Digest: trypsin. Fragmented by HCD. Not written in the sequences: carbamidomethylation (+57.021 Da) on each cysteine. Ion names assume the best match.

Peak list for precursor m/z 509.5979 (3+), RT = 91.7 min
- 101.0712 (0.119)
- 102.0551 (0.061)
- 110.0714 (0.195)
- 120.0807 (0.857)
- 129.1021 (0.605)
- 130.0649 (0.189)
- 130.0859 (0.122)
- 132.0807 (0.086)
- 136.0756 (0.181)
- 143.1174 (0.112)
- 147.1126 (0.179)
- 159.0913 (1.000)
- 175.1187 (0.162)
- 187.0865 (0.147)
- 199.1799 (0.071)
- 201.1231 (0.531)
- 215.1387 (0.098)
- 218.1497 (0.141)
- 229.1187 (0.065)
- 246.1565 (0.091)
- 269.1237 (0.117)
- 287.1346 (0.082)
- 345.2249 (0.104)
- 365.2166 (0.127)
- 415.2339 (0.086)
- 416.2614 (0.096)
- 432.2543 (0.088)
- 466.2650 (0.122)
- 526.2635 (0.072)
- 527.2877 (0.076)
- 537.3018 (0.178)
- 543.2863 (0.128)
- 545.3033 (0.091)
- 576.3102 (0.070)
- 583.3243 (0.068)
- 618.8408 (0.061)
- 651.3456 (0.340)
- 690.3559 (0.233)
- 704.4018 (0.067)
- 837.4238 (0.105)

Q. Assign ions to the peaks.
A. 147.1126 is y1, 218.1497 is y2, 365.2166 is y3, 466.2650 is y4, 537.3018 is y5, 651.3456 is y6, 837.4238 is y7, 415.2339 is b4, 543.2863 is b5, 690.3559 is b6, 129.1021 is y1-H2O, 130.0859 is y1-NH3, 201.1231 is y2-NH3, 120.0807 is b2-H2O++, 526.2635 is b5-NH3, 269.1237 is int(QSA-H2O), 287.1346 is int(QSA), 101.0712 is imm(Q), 159.0913 is imm(W)

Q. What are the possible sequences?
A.
  KQSAQFWNATFAK	99%

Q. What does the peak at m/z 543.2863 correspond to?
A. The ion at m/z 543.2863 is b5, corresponding to the first 5 residues (KQSAQ), charge 1+.

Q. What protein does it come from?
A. Telomere-associated protein RIF1 (RIF1, Q5UIP0), residues 929 to 941.

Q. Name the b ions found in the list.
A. b4, b5 and b6.

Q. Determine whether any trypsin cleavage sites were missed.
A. Cleavage was missed after K1, for a total of 1.